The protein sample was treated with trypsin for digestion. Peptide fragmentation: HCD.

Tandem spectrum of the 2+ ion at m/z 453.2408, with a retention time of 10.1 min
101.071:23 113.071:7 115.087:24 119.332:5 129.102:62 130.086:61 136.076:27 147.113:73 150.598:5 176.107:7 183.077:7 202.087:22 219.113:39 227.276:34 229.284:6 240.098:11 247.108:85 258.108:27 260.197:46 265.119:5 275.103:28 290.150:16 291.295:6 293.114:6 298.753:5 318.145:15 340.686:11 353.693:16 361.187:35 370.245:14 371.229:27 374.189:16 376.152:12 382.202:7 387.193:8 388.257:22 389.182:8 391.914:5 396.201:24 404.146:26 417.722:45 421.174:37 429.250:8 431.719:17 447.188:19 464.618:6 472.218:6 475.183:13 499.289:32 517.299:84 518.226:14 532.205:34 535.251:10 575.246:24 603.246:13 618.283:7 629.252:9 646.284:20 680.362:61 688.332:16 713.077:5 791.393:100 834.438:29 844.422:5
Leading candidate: AAT[-18.0106]YEQIK
Probability: 90%
PTMs: dehydration on T3 | Calculated mass: 904.4654 Da | Mass error: +1.8 ppm | Explained intensity: 68% | Cleavages seen: 7 of 7 | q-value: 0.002 | Measured neutral mass: 904.467 Da
Marked peaks: 147.113 y1, 260.197 y2, 388.257 y3, 517.299 y4, 680.362 y5, 340.686 y5++, 382.202 y6++, 834.438 y7, 417.722 y7++, 389.182 b4, 518.226 b5, 646.284 b6, 129.102 y1-H2O, 130.086 y1-NH3, 370.245 y3-H2O, 371.229 y3-NH3, 499.289 y4-H2O, 629.252 b6-NH3, 115.087 a2, 361.187 a4, 219.113 T[-18.0106]Y-CO internal, 240.098 EQ-H2O internal, 247.108 T[-18.0106]Y internal, 258.108 EQ internal, 265.119 YE-CO internal, 275.103 YE-H2O internal, 293.114 YE internal, 318.145 AT[-18.0106]Y internal, 376.152 T[-18.0106]YE internal, 421.174 YEQ internal, 447.188 AT[-18.0106]YE internal, 101.071 immonium Q, 136.076 immonium Y